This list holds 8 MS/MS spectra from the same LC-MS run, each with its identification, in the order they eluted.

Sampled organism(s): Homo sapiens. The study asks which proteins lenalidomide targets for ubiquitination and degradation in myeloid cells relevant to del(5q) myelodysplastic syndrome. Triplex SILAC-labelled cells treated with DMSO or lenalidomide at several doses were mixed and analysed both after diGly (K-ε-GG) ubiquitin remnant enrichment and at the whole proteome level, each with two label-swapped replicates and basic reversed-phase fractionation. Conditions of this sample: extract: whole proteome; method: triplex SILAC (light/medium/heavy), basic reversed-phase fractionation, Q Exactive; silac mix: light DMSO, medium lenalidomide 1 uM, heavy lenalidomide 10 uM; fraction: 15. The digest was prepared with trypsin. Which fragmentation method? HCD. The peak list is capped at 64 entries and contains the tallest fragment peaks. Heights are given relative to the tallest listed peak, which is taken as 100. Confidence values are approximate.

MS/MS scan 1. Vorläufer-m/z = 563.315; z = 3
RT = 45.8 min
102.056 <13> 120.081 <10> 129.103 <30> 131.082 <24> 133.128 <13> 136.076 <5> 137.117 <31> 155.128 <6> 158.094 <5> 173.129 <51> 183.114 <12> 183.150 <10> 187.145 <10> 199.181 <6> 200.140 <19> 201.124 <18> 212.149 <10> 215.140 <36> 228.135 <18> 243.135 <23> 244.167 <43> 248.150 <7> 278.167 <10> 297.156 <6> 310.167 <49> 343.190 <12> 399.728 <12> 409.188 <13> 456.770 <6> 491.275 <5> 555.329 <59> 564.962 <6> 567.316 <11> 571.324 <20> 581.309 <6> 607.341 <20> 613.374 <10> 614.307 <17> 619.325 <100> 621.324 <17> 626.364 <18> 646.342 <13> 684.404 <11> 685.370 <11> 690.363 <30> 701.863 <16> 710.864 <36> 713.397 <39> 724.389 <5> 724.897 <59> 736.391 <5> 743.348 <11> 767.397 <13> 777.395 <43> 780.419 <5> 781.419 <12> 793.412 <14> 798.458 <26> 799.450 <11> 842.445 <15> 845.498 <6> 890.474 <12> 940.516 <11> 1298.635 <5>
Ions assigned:
y_3 +M[Oxidation]SR	409.188
y_5 +PI	619.325
y_5^2	310.167
y_6 +A	690.363
y_7 +S	777.395
y_8 +L	890.474
b_2 +SL	201.124
b_5 +KQN	571.324
b_6 +I	684.404
b_7 +N	798.458
b_7^2	399.728
y_1-NH3	158.094
y_5-CH4SO	555.329
y_5-CH4SO^2	278.167
y_6-CH4SO	626.364
y_7-CH4SO	713.397
b_2-H2O	183.114
b_7-NH3	781.419
b_9-NH3^2	491.275
a_2	173.129
Putative IDs: {"SLKQNINLSAPIM[Oxidation]SR": "99%"}

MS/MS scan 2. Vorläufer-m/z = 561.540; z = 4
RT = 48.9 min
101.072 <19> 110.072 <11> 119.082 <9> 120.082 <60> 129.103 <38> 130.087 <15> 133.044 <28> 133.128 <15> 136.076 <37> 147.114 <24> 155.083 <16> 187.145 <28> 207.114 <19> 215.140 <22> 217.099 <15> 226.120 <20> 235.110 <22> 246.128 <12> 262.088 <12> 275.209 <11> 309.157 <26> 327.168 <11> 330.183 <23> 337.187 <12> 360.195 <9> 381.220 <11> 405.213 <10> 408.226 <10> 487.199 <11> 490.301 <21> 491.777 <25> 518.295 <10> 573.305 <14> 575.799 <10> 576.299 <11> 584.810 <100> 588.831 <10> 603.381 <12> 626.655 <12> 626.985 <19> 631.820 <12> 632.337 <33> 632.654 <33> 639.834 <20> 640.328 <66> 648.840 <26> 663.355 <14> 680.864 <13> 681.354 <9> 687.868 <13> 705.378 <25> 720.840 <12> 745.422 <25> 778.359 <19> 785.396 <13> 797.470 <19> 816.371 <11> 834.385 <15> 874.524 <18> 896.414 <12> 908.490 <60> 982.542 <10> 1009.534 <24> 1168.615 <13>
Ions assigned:
y_1 +K	147.114
y_2 +K	275.209
y_4 +SQ	490.301
y_5 +L	603.381
y_7 +GH	797.470
y_9 +GQ	982.542
y_9^2	491.777
y_11 +GE	1168.615
y_11^2	584.810
y_12^2 +Q	648.840
y_13^2 +L	705.378
y_14^2 +C[Carbamidomethyl]	785.396
y_18^3	632.654
b_2 +FS	235.110
b_6	573.305
b_8 +TC[Carbamidomethyl]	834.385
y_1-H2O	129.103
y_1-NH3	130.087
y_8-NH3	908.490
y_11-H2O^2	575.799
y_11-NH3^2	576.299
y_12-H2O^2	639.834
y_12-NH3^2	640.328
b_2-H2O	217.099
b_3-H2O	330.183
b_8-H2O	816.371
a_2	207.114
int(PG)	155.083
int(PGA)	226.120
int(TC[Carbamidomethyl])	262.088
int(PGAT)	327.168
int(PGATC[Carbamidomethyl])	487.199
imm. Q	101.072
imm. H	110.072
imm. F	120.082
imm. C(cam)	133.044
Putative IDs: {"FSLPGATC[Carbamidomethyl]LQGEGQGHLSQKK": "99%"}

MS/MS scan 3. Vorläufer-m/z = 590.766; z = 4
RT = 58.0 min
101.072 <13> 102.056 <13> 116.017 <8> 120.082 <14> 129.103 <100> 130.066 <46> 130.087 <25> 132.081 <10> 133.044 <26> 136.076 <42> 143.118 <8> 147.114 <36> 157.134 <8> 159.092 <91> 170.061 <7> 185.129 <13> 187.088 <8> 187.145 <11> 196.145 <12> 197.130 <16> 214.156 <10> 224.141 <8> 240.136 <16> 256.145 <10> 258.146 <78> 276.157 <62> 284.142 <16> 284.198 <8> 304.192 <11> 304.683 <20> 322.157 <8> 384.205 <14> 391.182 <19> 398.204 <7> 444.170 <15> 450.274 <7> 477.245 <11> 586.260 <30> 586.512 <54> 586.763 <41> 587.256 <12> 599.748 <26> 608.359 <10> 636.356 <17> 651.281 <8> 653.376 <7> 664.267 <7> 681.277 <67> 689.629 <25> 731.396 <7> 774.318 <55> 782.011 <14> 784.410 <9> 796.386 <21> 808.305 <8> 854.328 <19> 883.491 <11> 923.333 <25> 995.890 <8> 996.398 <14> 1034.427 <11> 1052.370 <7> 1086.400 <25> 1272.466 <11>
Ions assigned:
y_1 +K	147.114
y_2 +E	276.157
y_3 +D	391.182
y_9^2	599.748
y_10^2 +Y	681.277
y_11^2 +W	774.318
y_12^2 +C[Carbamidomethyl]	854.328
y_14^2 +PW	995.890
y_14^3	664.267
b_5	653.376
y_1-H2O	129.103
y_1-NH3	130.087
y_2-H2O	258.146
y_2-NH3^2	130.066
y_3-H2O^2	187.088
b_2-H2O	224.141
b_4-NH3	450.274
b_5-NH3	636.356
b_6-NH3	796.386
b_6-H2O^2	398.204
b_15-NH3^2	1034.427
a_1	101.072
a_2	214.156
prec-H2O^4	586.260
prec-NH3^4	586.512
int(PW-CO)	256.145
int(PW)	284.142
int(PWC[Carbamidomethyl])	444.170
imm. E	102.056
imm. F	120.082
imm. C(cam)	133.044
imm. Y	136.076
imm. W	159.092
prec-NH3^4 M+1	586.763
y_14^2 M+1	996.398
Putative IDs: {"QLKPWC[Carbamidomethyl]WYC[Carbamidomethyl]NRDFDDEK": "99%"}

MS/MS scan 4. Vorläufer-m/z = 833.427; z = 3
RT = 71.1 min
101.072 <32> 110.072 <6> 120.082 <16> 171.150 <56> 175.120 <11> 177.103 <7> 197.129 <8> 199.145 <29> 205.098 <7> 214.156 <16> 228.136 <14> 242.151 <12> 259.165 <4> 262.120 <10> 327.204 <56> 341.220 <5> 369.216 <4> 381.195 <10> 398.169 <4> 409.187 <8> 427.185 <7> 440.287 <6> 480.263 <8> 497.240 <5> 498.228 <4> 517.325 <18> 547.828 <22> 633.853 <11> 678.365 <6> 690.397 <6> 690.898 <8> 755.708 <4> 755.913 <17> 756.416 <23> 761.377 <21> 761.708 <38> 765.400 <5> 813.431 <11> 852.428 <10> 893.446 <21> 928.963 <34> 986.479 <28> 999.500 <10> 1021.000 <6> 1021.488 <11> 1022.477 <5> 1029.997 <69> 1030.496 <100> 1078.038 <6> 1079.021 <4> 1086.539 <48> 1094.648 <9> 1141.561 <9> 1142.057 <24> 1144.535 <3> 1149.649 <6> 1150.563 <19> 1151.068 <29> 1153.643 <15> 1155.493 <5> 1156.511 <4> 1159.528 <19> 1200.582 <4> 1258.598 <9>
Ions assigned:
y_1 +R	175.120
y_4 +SVR	517.325
y_4^2	259.165
y_9	1094.648
y_9^2	547.828
y_11^2 +GD	633.853
y_12^2 +L	690.397
y_13^2 +M	755.913
y_14^2 +D	813.431
y_15^2 +C[Carbamidomethyl]	893.446
y_16^2 +A	928.963
y_17^2 +D	986.479
y_18^2 +S	1029.997
y_19^2 +L	1086.539
y_20^2 +Q	1150.563
b_2 +VV	199.145
b_3 +Q	327.204
b_4 +L	440.287
y_18-H2O^2	1021.000
y_18-NH3^2	1021.488
y_20-H2O^2	1141.561
y_20-NH3^2	1142.057
a_2	171.150
int(QL-CO)	214.156
int(VQ)	228.136
int(QL)	242.151
int(VQL)	341.220
imm. Q	101.072
imm. H	110.072
y_12^2 M+1	690.898
y_13^2 M+1	756.416
y_18^2 M+1	1030.496
y_20^2 M+1	1151.068
Putative IDs: {"VVQLSDAC[Carbamidomethyl]DMLGDHIVLDSVRR": "99%"}

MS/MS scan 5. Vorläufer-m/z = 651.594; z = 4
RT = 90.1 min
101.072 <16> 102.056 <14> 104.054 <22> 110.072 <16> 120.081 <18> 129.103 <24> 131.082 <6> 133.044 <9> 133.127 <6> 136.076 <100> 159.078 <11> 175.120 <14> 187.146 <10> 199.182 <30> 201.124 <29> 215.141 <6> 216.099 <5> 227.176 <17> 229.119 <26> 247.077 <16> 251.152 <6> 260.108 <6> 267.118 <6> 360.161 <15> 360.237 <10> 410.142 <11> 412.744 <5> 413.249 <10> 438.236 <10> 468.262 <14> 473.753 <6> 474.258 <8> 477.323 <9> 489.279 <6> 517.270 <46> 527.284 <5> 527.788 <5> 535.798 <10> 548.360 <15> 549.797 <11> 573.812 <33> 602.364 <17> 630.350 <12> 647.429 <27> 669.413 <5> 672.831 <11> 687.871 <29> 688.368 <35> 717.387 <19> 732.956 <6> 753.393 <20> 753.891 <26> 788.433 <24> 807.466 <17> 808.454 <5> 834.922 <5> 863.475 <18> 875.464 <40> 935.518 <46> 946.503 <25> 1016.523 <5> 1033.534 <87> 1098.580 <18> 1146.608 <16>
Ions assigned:
y_1 +R	175.120
y_3 +GK	360.237
y_4 +E	489.279
y_5 +L	602.364
y_6 +D	717.387
y_7 +A	788.433
y_8 +S	875.464
y_8^2	438.236
y_9 +A	946.503
y_9^2	473.753
y_10 +S	1033.534
y_10^2	517.270
y_11 +I	1146.608
y_11^2	573.812
y_12^2 +L	630.350
y_13^2 +D	687.871
y_14^2 +M	753.393
y_15^2 +Y	834.922
b_2 +LL	227.176
b_4 +LH	477.323
b_5 +A	548.360
b_6 +V	647.429
b_7 +C[Carbamidomethyl]	807.466
b_8 +Q	935.518
b_8^2	468.262
b_9 +Y	1098.580
b_9^2	549.797
b_11^2 +MD	672.831
a_2	199.182
int(SA-CO)	131.082
int(SA)	159.078
int(IS)	201.124
int(DL)	229.119
int(MD)	247.077
int(LH)	251.152
int(VC[Carbamidomethyl])	260.108
int(MDL)	360.161
int(YMD)	410.142
imm. Q	101.072
imm. E	102.056
imm. M	104.054
imm. H	110.072
imm. C(cam)	133.044
imm. Y	136.076
y_13^2 M+1	688.368
y_14^2 M+1	753.891
Putative IDs: {"LLLHAVC[Carbamidomethyl]QYMDLISASADLEGKR": "99%"}

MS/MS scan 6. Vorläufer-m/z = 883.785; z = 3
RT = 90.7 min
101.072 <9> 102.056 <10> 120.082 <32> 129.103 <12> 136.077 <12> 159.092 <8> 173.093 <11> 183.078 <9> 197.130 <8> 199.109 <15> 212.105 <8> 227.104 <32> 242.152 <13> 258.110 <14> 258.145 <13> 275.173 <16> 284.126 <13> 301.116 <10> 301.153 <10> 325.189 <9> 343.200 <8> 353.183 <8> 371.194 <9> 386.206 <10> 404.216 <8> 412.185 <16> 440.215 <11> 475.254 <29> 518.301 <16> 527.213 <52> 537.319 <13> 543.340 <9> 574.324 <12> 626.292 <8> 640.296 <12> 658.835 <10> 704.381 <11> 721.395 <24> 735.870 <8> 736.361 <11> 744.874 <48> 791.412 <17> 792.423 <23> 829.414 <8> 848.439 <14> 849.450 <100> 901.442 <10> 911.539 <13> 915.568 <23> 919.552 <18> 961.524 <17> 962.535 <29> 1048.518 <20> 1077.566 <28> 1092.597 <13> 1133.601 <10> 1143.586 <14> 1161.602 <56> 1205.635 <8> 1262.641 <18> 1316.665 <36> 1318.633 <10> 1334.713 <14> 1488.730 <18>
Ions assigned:
y_2 +QK	275.173
y_3 +E	404.216
y_4 +A	475.254
y_5 +V	574.324
y_6 +F	721.395
y_7 +A	792.423
y_8 +G	849.450
y_9 +I	962.535
y_10 +D	1077.566
y_11 +Q	1205.635
y_12 +G	1262.641
y_14 +PE	1488.730
y_14^2	744.874
b_3 +EAG	258.110
b_4 +L	371.194
b_8	901.442
b_9 +F	1048.518
b_10 +L	1161.602
y_1-H2O	129.103
y_2-NH3	258.145
y_3-H2O	386.206
y_14-H2O^2	735.870
y_14-NH3^2	736.361
b_2-H2O	183.078
b_4-H2O	353.183
b_5-H2O	440.215
b_6-H2O	626.292
b_10-H2O	1143.586
a_1	102.056
a_2	173.093
a_4	343.200
a_10	1133.601
int(PE-CO)	199.109
int(PE)	227.104
int(AGL)	242.152
int(PEG)	284.126
int(GQD)	301.116
int(PEGQ)	412.185
int(KEFL)	518.301
int(PEGQD)	527.213
int(PEGQDI)	640.296
imm. Q	101.072
imm. F	120.082
imm. W	159.092
Putative IDs: {"EAGLSWKEFLPEGQDIGAFVAEQK": "99%"}

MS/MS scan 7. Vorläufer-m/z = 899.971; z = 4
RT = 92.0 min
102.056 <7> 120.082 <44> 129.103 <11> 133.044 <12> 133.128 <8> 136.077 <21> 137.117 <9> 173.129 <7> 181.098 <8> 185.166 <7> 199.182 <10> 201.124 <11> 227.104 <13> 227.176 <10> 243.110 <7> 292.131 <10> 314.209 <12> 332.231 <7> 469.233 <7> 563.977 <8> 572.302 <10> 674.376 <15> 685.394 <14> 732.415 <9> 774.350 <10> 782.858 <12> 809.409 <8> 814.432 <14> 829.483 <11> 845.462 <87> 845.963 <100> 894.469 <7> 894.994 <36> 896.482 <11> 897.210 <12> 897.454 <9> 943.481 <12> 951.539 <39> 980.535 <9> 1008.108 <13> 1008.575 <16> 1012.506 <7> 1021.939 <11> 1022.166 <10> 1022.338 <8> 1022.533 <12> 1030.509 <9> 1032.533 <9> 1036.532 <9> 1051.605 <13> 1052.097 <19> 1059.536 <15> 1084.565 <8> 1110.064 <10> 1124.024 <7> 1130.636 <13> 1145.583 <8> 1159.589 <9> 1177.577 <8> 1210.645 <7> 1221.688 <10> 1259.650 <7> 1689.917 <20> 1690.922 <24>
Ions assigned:
y_3 +GKK	332.231
y_8	980.535
y_11 +GAL	1221.688
y_13^2 +LE	732.415
y_15 +PE	1689.917
y_15^2	845.462
y_15^3	563.977
y_16^2 +V	894.994
y_17^2 +I	951.539
y_19^2 +SI	1051.605
y_21^2 +GT	1130.636
y_22^2 +C[Carbamidomethyl]	1210.645
b_5	572.302
b_6 +L	685.394
b_7 +E	814.432
b_8 +E	943.481
b_9 +S	1030.509
b_10 +F	1177.577
y_1-H2O	129.103
b_9-H2O	1012.506
b_14-H2O^2	782.858
int(SL-CO)	173.129
int(LL-CO)	199.182
int(SL)	201.124
int(PE)	227.104
int(LL)	227.176
int(SLL)	314.209
int(PELE)	469.233
imm. E	102.056
imm. F	120.082
imm. C(cam)	133.044
imm. Y	136.077
y_15^2 M+1	845.963
y_15 M+1	1690.922
Putative IDs: {"NKESLLEESFC[Carbamidomethyl]GTSIIVPELEGALYLKEDGKK": "90%"}

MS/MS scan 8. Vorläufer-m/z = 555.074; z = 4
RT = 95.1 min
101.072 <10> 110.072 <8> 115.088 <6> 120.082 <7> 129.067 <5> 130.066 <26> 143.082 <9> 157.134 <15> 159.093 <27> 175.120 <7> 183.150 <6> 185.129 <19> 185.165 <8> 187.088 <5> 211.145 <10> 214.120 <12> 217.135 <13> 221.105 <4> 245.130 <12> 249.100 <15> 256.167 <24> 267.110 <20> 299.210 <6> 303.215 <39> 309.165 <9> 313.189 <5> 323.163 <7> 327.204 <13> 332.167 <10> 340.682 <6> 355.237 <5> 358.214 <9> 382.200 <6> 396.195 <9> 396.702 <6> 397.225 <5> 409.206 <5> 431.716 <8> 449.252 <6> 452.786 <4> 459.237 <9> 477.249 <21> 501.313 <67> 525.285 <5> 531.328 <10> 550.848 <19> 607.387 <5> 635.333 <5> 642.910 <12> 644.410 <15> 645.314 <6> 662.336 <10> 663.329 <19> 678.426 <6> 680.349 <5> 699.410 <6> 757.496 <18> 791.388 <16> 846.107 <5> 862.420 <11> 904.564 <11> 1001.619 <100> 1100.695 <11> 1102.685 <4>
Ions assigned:
y_1 +R	175.120
y_2 +K	303.215
y_4 +LD	531.328
y_5 +L	644.410
y_6 +L	757.496
y_7 +F	904.564
y_7^2	452.786
y_8 +P	1001.619
y_8^2	501.313
y_9 +V	1100.695
y_9^2	550.848
y_10^2 +I	607.387
y_11^2 +A	642.910
y_12^2 +A	678.426
b_2 +EH	267.110
b_4 +PL	477.249
b_5 +W	663.329
b_5^2	332.167
b_6 +Q	791.388
b_6^2	396.195
b_7 +A	862.420
b_7^2	431.716
b_2-H2O	249.100
b_4-H2O	459.237
b_5-H2O	645.314
b_5-H2O^2	323.163
a_4	449.252
a_5	635.333
int(AA-CO)	115.088
int(AA)	143.082
int(AI-CO)	157.134
int(PL-CO)	183.150
int(AI)	185.129
int(PL)	211.145
int(AAA)	214.120
int(PF-CO)	217.135
int(PF)	245.130
int(AAI)	256.167
int(AAAI)	327.204
int(AAIV)	355.237
int(PFL)	358.214
int(PLW)	397.225
int(PLWQ)	525.285
int(PFLLLD)	699.410
imm. Q	101.072
imm. H	110.072
imm. F	120.082
imm. W	159.093
Putative IDs: {"EHPLWQAAAIVPFLLLDKR": "99%"}